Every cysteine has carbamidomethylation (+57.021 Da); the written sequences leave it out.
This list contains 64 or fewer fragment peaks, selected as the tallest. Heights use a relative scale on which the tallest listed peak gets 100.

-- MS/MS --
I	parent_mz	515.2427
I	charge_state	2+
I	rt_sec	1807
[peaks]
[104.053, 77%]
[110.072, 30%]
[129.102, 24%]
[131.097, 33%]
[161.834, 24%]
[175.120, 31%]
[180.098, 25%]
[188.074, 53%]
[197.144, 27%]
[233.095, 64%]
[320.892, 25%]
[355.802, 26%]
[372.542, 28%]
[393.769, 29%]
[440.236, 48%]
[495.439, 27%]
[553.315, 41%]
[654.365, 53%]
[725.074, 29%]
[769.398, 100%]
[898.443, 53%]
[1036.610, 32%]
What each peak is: 175.12 (y1 +R), 440.24 (y3 +HQ), 553.32 (y4 +L), 654.37 (y5 +T), 769.40 (y6 +D), 898.44 (y7 +E), 233.10 (a2), 104.05 (imm(M)), 110.07 (imm(H))
First choice: MEDTLHQR (prob. 99%)
Modified residues: none | Precursor mass error: -0.1 ppm | Matched intensity: 57% | Bond coverage: 6 of 7 | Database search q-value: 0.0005 | Source protein: Clp R domain-containing protein (LOC112279976, A0A2K1KV10) | Location: 608-615 | Species: Physcomitrium patens | Order not fixed by the main ion series: H6-Q7

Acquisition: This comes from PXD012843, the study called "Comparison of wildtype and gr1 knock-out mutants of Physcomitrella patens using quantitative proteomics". Sample from Physcomitrium patens. Sample details: material: protonema; treatment: high light; time: 1 h; mixed genotypes: wild type background (plastid roGFP2 sensor line) and gr1 knockout. Digestion was done with trypsin. Spectra from Q Exactive, fragmentation method HCD.